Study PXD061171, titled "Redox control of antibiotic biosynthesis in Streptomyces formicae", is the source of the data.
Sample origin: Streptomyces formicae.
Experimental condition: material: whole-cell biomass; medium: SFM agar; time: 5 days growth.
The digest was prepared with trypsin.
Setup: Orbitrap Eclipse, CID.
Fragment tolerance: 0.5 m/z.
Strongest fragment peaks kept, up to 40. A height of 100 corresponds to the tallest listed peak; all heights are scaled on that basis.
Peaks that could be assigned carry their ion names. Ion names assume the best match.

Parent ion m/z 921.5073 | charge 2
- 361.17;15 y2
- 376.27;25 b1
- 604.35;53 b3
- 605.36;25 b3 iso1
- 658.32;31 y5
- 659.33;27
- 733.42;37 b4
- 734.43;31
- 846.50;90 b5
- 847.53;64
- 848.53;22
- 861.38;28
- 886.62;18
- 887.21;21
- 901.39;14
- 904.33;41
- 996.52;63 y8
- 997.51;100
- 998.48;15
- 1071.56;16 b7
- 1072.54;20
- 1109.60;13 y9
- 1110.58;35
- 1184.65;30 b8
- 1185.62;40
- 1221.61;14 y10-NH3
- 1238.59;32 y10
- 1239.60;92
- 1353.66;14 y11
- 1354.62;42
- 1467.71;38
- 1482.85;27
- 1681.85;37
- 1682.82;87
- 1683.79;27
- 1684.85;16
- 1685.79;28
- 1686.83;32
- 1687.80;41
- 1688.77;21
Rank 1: [TMTpro]-AIDELPQLPAEWR
Reliability: high
Alternative assignments: none in contention
Mods: a TMTpro tag on the N-terminus
Bonds covered: 8 of 12
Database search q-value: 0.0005
Taxon: Streptomyces formicae
Precursor neutral mass: 1841.000 Da
Residues the ladder does not order: P6-Q7, P9-E11, W12-R13